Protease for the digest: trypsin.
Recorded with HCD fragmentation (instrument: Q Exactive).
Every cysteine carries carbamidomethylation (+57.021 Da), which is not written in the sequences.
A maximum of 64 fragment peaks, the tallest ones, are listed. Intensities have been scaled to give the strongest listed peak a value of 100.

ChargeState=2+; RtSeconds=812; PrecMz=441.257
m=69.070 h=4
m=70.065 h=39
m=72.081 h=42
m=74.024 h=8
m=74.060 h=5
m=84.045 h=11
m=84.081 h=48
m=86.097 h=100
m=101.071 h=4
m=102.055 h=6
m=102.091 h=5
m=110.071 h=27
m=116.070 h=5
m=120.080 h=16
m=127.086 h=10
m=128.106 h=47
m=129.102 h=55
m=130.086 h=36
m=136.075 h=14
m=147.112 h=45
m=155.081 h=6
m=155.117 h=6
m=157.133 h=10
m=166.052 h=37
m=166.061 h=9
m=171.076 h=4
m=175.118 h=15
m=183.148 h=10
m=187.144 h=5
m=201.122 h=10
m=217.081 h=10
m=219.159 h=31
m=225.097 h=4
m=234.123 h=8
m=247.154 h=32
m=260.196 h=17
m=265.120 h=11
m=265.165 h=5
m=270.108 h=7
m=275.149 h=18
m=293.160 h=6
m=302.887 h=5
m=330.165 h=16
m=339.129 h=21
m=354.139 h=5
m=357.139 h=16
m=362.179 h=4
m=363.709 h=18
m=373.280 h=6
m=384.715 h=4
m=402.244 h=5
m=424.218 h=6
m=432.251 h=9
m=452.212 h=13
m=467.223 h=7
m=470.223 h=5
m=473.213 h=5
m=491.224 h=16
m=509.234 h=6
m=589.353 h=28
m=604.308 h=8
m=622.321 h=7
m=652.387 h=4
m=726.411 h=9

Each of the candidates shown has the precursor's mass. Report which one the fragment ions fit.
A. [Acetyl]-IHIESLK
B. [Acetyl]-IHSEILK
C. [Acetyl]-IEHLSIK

Candidate B, [Acetyl]-IHSEILK.

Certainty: 0.90
Ion assignments:
84.045	imm(E-H2O)
84.081	imm(K-NH3)
86.097	imm(L/I)
102.055	imm(E)
110.071	imm(H)
128.106	a1
129.102	y1-H2O
130.086	y1-NH3
147.112	y1
217.081	SE internal
225.097	HS internal
260.196	y2
265.165	a2
275.149	b2-H2O
293.160	b2
330.165	SEI internal
354.139	HSE internal
362.179	b3-H2O
363.709	y6^2
373.280	y3
432.251	prec-H2O^2
467.223	HSEI internal
491.224	b4-H2O
509.234	b4
589.353	y5
604.308	b5-H2O
622.321	b5
726.411	y6